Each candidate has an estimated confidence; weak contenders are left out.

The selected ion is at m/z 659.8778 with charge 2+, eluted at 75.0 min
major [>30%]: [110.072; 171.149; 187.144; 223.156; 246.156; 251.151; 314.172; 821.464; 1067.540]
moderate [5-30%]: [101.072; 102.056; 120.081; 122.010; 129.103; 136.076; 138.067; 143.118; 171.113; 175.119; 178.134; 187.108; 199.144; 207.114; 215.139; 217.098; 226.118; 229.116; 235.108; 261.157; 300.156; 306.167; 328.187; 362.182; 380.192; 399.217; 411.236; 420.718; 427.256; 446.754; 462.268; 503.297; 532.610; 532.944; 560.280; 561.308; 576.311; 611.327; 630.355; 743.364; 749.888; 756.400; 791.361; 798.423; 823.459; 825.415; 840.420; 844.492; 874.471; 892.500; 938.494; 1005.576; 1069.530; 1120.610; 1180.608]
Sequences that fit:
- VVDLAPLHLDAR [99%]
Elemental formula: C59H99N17O17
Calculated mass: 1317.7405 Da
Matched intensity: 53%
Cleavages seen: 7 of 11
Protein: General transcription factor 3C polypeptide 3 (GTF3C3, Q9Y5Q9)
Residues: 482-493
Protein's organism: Homo sapiens
Measured neutral mass: 1317.741 Da
Peaks accounted for: y7 821.464 | internal LH-CO 223.156 | imm. H 110.072 | y2 246.156 | b3 314.172 | a2 171.149 | internal LH 251.151 | y8 892.500 | y10 1120.610 | y7 2+ 411.236 | b2 199.144 | y1 175.119 | internal DLA 300.156 | b4 427.256 | internal DL 229.116 | y8 2+ 446.754 | y5 611.327 | y9 1005.576 | internal VDL 328.187 | y9 2+ 503.297 | internal PLHLD 576.311

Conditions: The sample was obtained from Homo sapiens. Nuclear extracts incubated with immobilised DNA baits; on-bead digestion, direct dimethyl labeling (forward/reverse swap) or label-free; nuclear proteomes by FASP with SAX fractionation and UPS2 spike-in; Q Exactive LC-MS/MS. Sample details: method: label-free. The protein sample was treated with trypsin for digestion. The fragments were produced by HCD.